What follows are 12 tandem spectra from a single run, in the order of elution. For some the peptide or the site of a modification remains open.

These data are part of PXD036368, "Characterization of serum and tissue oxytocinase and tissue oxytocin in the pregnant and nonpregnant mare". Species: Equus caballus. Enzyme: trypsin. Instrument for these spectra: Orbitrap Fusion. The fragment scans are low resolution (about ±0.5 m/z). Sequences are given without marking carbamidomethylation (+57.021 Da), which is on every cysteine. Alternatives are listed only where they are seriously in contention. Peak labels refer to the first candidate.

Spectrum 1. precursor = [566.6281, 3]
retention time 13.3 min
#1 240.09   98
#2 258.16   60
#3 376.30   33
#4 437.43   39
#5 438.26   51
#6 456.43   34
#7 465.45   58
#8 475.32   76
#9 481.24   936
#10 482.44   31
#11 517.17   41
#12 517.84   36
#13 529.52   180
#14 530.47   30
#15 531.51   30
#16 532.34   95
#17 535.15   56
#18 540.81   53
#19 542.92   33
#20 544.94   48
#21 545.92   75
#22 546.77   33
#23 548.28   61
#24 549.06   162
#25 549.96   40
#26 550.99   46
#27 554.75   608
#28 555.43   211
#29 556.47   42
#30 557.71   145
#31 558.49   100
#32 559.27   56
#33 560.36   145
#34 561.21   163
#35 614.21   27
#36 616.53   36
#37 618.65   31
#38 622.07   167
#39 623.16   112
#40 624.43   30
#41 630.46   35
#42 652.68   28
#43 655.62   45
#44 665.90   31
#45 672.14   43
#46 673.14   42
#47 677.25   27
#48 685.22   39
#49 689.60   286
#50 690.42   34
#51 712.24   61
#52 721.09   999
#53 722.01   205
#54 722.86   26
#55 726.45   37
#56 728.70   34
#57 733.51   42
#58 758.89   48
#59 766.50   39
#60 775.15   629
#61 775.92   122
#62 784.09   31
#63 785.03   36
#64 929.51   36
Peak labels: 929.51 y8, 465.45 y8^2, 529.52 y9^2, 622.07 y11^2, 721.09 y13^2, 481.24 y13^3, 785.03 y14^2, 258.16 b2, 540.81 b10^2, 240.09 b2-18, 775.15 b14-18^2
Potential peptides:
1. EQPTGQKPTLKNDEL (very strong, 99%)
Share of listed intensity explained: 45%

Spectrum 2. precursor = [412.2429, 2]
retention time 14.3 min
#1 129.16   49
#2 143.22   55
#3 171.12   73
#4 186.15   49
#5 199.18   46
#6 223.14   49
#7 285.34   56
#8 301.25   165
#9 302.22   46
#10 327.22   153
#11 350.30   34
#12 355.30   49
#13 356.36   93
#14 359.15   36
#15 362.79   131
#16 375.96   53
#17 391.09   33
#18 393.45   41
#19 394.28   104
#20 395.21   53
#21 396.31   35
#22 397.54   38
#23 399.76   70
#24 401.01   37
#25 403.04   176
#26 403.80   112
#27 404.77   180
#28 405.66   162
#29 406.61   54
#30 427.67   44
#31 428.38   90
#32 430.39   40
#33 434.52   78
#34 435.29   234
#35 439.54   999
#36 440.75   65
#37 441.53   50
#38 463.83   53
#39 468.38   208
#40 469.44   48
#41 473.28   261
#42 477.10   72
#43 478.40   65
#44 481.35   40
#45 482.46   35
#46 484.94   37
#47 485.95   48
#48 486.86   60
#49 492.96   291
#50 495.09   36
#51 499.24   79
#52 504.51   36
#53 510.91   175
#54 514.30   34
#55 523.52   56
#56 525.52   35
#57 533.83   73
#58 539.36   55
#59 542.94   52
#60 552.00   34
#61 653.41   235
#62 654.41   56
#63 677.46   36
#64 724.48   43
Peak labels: 653.41 y6, 327.22 y6^2, 724.48 y7, 362.79 y7^2, 171.12 b2, 677.46 b7, 129.16 y1-18, 143.22 a2, 403.04 precursor-18^2, 654.41 y6 M+1
Potential peptides:
1. VAVNGVHK (very weak, 20%)
2. KNIPSHK (very weak, 15%)
3. KNLPSHK (very weak, 15%)
4. something unlisted (weak, 50%)

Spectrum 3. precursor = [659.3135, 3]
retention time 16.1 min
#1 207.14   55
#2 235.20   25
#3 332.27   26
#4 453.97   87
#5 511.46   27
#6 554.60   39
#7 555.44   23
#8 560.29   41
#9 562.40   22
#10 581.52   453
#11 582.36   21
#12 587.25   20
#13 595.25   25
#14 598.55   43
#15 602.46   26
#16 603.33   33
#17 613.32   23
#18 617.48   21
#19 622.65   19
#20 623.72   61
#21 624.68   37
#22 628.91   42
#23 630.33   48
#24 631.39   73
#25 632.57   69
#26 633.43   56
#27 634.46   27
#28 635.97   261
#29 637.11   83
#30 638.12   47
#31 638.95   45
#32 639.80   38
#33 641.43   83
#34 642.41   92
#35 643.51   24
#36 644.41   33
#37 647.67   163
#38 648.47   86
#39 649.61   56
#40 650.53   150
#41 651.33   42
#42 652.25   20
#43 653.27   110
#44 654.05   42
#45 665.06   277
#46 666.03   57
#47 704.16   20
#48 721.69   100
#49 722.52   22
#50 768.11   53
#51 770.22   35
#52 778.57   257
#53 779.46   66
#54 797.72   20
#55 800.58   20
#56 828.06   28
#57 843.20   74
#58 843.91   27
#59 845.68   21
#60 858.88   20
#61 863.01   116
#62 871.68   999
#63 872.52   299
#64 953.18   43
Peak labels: 453.97 y7^2, 511.46 y8^2, 665.06 y11^2, 721.69 y12^2, 871.68 y15^2, 581.52 y15^3, 953.18 y16^2, 235.20 b2, 207.14 a2, 635.97 y16^3 or y10^2, 778.57 y13^2 or y6, 653.27 precursor-18^3
Potential peptides:
1. AYGENIGYSDKDRFQGR (very strong, 99%)
Share of listed intensity explained: 50%

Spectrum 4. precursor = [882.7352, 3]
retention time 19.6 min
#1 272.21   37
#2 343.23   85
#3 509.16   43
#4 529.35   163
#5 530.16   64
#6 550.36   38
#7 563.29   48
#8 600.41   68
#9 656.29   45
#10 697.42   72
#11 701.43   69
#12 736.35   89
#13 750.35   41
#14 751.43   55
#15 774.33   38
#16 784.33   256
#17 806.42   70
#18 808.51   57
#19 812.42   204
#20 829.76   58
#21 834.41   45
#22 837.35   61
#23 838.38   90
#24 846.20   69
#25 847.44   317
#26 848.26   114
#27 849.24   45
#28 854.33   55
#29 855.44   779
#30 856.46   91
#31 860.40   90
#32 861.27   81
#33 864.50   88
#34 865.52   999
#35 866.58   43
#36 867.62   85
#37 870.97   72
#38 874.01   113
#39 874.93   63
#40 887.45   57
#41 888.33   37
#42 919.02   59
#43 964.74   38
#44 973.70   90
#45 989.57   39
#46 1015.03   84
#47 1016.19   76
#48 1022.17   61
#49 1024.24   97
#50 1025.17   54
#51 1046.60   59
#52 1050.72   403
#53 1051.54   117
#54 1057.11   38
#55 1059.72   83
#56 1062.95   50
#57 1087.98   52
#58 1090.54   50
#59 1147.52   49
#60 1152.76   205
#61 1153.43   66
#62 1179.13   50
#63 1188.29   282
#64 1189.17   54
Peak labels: 272.21 y2, 343.23 y3, 529.35 y5, 600.41 y6, 701.43 y7, 887.45 y9, 750.35 y14^2, 563.29 b5, 860.40 b8, 989.57 b9, 1090.54 b10, 1147.52 b11, 751.43 b14^2, 973.70 b18^2, 1024.24 b19^2, 1059.72 b20^2, 1087.98 b21^2, 1152.76 b22^2, 1188.29 b23^2, 1015.03 b19-18^2, 1050.72 b20-18^2, 812.42 y8-18 or y23^3, 530.16 y5 M+1, 888.33 y9 M+1
Potential peptides:
1. (pyro)-QTPPRPAEETGPQEEEGETAGEAPR (very strong, 99%)
Share of listed intensity explained: 34%

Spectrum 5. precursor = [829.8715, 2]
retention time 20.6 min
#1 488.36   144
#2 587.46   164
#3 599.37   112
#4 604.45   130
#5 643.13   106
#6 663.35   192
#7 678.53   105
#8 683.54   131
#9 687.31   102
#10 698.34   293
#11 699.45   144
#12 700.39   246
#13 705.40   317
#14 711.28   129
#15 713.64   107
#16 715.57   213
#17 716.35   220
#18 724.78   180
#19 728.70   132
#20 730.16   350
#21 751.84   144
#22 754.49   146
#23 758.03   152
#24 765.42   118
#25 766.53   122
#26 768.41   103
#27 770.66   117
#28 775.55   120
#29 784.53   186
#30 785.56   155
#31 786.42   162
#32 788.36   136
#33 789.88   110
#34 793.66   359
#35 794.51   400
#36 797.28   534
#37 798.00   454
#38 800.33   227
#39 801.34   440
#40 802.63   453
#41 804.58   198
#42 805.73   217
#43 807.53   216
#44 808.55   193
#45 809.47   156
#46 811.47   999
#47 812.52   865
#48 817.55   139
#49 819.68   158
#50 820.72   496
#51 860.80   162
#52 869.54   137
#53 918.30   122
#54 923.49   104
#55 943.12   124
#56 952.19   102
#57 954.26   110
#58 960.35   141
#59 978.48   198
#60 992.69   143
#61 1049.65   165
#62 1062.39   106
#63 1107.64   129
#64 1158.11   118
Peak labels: 705.40 y6, 804.58 y7, 978.48 y9, 730.16 y13^2, 768.41 b7, 663.35 b6-18, 786.42 y14^2 or y7-18, 820.72 precursor-18^2
Potential peptides:
1. SISDMM(ox)SSVSDQTVR (moderate, 75%)
2. SISDM(ox)MSSVSDQTVR (very weak, 15%)
Localization is not certain.

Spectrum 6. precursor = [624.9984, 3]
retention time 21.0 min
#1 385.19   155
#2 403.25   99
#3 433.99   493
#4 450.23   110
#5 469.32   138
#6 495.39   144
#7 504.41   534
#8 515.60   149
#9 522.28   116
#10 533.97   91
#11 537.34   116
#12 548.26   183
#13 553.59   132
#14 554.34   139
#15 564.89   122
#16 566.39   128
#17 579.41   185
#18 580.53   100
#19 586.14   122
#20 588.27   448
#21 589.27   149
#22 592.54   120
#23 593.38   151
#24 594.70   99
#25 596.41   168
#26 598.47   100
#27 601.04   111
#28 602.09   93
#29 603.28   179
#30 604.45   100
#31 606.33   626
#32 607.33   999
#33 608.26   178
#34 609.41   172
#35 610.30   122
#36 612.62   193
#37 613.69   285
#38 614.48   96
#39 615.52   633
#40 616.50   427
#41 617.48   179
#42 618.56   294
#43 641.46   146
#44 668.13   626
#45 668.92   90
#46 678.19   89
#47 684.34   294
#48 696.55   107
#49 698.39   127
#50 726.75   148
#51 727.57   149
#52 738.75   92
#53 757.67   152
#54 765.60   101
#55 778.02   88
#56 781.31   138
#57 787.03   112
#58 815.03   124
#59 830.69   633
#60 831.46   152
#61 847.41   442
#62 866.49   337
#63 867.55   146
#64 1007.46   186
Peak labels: 641.46 y6, 698.39 y7, 866.49 y9, 433.99 y9^2, 533.97 y11^2, 1007.46 b10, 504.41 b10^2, 588.27 b12^2, 867.55 y9 M+1
Potential peptides:
1. LTHGDSPVEAPAGPLGQVK (strong, 90%)
Share of listed intensity explained: 18%

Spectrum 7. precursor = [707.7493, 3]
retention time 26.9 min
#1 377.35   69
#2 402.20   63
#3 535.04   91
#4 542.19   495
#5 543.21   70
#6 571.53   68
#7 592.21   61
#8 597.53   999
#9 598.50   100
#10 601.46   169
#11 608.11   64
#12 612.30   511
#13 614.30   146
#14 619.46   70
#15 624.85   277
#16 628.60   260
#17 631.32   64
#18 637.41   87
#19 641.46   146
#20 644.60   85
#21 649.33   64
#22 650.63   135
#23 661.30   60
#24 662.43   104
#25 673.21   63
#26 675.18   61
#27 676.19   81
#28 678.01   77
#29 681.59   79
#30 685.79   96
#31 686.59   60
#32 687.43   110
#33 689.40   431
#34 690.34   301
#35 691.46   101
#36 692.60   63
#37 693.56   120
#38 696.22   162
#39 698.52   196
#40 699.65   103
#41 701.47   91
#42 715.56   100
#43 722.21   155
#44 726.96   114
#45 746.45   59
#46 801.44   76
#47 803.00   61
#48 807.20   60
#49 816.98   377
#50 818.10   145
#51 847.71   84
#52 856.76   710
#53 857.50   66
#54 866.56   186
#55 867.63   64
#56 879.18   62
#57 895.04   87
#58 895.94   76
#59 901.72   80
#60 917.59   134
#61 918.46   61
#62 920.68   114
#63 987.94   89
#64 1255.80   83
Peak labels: 1255.80 y11, 628.60 y11^2, 678.01 y12^2, 856.76 y15^2, 920.68 y16^2, 614.30 y16^3, 866.56 b8, 746.45 b14^2, 803.00 b15^2, 987.94 b18^2, 612.30 y5-18, 619.46 y11-18^2, 847.71 y15-18^2, 867.63 b8 M+1
Potential peptides:
1. APLKPYPVPTADKILIQEK (strong, 90%)
Share of listed intensity explained: 26%

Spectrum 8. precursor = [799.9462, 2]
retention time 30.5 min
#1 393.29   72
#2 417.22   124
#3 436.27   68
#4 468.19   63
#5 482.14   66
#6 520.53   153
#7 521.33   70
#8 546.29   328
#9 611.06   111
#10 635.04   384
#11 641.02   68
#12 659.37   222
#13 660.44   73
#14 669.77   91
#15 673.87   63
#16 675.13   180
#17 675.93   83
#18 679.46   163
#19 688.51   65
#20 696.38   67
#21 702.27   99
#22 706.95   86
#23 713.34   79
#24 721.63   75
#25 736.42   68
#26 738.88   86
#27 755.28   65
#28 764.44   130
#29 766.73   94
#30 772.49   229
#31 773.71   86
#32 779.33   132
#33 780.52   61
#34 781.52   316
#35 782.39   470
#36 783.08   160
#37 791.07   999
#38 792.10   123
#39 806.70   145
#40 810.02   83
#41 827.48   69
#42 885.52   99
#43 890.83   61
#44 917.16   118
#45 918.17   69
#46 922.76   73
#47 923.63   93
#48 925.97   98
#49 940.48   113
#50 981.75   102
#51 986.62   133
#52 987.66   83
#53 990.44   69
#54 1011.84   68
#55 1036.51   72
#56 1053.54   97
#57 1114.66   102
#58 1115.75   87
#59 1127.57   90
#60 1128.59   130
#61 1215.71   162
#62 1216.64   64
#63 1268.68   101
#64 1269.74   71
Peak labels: 417.22 y4, 546.29 y5, 659.37 y6, 772.49 y7, 885.52 y8, 986.62 y9, 1114.66 y10, 1215.71 y11, 827.48 b8, 940.48 b9, 1053.54 b10, 468.19 b5-17, 696.38 b7-18, 923.63 b9-17, 791.07 precursor-18^2, 660.44 y6 M+1, 987.66 y9 M+1, 1115.75 y10 M+1, 1216.64 y11 M+1
Potential peptides:
1. QAALTQTLLIENGAR (very strong, 99%)
Share of listed intensity explained: 39%

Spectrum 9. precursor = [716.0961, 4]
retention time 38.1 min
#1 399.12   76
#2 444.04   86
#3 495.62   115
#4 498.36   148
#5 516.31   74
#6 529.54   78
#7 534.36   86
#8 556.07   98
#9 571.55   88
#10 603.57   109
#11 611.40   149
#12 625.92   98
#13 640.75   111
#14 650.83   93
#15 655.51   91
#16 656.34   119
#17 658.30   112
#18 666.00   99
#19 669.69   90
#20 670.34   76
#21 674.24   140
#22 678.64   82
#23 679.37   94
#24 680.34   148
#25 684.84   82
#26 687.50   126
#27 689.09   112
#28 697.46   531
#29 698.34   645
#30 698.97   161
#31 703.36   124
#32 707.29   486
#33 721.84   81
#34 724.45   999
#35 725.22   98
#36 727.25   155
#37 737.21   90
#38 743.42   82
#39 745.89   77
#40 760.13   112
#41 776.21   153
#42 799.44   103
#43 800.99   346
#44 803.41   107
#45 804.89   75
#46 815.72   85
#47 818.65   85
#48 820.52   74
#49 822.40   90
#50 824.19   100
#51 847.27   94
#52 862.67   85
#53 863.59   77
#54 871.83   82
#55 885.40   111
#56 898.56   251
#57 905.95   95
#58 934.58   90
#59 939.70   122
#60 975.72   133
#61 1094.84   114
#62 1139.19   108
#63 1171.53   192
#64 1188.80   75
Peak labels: 674.24 y5, 939.70 y15^2, 1139.19 y19^2, 1188.80 y20^2, 656.34 b6, 529.54 b14^3, 885.40 y22^3 or a8, 1094.84 b19^2 or y18-18^2
Potential peptides:
1. AHNYVAQEADDYHAFQTLIHIYNK (strong, 90%)
Share of listed intensity explained: 9%

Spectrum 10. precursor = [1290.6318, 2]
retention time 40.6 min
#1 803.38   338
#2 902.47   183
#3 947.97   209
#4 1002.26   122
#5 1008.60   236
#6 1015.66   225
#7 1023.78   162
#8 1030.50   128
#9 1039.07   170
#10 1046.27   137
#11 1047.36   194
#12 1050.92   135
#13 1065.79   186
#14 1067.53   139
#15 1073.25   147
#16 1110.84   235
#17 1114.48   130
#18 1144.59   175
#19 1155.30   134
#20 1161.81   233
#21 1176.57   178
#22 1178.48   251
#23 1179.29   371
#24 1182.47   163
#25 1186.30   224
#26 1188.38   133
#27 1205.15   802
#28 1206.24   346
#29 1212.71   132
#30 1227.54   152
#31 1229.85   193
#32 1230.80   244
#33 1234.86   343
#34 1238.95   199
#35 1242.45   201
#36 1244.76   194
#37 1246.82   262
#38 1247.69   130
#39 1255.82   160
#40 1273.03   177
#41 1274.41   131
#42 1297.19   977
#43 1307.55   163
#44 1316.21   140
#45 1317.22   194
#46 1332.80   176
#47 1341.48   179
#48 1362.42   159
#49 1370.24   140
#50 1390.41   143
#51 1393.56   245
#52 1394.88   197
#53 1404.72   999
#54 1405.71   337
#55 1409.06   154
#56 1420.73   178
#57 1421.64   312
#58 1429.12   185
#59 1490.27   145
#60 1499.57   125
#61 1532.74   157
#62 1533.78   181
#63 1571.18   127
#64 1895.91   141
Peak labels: 803.38 y8, 1015.66 y10, 1178.48 y11, 1307.55 y12, 1404.72 y13, 1532.74 y14, 1895.91 y17, 1176.57 b11, 1030.50 b10-18, 902.47 y9 or b9-17, 1405.71 y13 M+1, 1533.78 y14 M+1
Potential peptides:
1. EQASGIVSFEQPEYLVSGGEQVAR (strong, 90%)
Share of listed intensity explained: 23%

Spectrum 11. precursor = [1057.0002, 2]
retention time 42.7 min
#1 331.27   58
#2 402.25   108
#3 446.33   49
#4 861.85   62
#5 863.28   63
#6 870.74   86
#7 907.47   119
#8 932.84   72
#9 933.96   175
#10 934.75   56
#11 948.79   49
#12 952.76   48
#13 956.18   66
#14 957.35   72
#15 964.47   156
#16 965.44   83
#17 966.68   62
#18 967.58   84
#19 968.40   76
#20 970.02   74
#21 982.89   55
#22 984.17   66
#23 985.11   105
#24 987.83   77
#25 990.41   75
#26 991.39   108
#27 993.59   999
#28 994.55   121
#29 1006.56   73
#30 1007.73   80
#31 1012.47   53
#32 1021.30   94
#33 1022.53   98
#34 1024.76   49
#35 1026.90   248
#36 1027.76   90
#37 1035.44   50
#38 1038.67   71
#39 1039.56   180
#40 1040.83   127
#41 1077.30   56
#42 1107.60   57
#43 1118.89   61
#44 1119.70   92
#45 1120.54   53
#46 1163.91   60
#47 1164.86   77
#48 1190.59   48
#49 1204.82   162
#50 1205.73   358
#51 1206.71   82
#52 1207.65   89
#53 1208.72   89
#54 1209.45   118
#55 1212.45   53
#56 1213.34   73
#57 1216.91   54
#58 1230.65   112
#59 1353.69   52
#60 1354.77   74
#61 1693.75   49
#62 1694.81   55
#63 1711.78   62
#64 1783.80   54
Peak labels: 331.27 y3, 402.25 y4, 1006.56 y10, 1353.69 y13, 863.28 y17^2, 956.18 y18^2, 907.47 b8, 1107.60 b10, 1711.78 b16, 990.41 b9-18, 991.39 b9-17, 1693.75 b16-18
Potential peptides:
1. DSWNSGIM(ox)TVM(ox)SALSVAPSK (strong, 90%)
Share of listed intensity explained: 14%

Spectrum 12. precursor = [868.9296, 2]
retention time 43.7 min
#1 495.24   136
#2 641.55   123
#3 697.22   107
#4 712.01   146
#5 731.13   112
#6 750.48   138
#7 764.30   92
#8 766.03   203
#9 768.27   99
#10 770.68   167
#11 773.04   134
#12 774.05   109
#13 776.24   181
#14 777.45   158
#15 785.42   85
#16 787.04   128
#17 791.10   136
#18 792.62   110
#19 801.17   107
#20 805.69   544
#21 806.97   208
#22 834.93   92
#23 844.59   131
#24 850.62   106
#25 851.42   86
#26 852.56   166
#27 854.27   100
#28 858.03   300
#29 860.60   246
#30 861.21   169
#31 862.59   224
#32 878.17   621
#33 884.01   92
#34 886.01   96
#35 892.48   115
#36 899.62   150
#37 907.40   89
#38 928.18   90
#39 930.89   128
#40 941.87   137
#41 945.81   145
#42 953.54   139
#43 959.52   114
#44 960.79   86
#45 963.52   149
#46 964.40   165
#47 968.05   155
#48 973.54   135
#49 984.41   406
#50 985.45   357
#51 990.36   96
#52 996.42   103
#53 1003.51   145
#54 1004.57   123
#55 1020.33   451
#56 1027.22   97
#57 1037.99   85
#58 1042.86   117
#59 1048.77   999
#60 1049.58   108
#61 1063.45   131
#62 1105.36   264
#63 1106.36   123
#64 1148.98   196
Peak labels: 805.69 y8, 862.59 y9, 963.52 y10, 1003.51 b10
Potential peptides:
1. AGWSCLVTGAGGFLGQR (strong, 90%)
Share of listed intensity explained: 9%